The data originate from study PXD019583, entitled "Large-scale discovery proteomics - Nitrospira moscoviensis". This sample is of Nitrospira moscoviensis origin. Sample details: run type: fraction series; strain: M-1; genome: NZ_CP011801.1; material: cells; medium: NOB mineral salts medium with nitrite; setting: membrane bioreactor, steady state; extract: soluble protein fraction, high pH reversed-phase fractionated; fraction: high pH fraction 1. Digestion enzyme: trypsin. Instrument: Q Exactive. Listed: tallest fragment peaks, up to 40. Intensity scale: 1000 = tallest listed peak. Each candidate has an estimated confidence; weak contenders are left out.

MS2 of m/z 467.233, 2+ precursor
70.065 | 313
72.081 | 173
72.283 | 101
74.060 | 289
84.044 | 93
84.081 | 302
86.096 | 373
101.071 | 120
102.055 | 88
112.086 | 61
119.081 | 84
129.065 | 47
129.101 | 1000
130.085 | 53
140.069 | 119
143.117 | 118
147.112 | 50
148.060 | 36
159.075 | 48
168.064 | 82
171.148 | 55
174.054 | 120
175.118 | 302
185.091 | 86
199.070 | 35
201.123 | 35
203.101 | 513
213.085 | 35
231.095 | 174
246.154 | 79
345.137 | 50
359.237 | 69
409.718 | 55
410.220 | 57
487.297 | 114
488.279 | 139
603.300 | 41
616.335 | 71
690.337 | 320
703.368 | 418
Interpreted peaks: 175.118 -> y1 +R; 246.154 -> y2 +A; 359.237 -> y3 +L; 487.297 -> y4 +Q; 616.335 -> y5 +E; 703.368 -> y6 +S; 231.095 -> b2 +TE; 213.085 -> b2-H2O; 74.060 -> a1; 203.101 -> a2; 345.137 -> internal-SEQ; 84.044 -> immonium E-H2O; 86.096 -> immonium L/I; 101.071 -> immonium Q; 102.055 -> immonium E; 112.086 -> immonium R-NH3
Ranked matches:
1) TESEQLAR [0.99]
Modifications: none; Formula: C37H64N12O16; Calculated monoisotopic mass: 932.4563 Da; Protein: Formate dehydrogenase, alpha subunit (fdsA, A0A0K2GHV6); Position in protein: 73-80; Residues the ladder does not order: T1-E2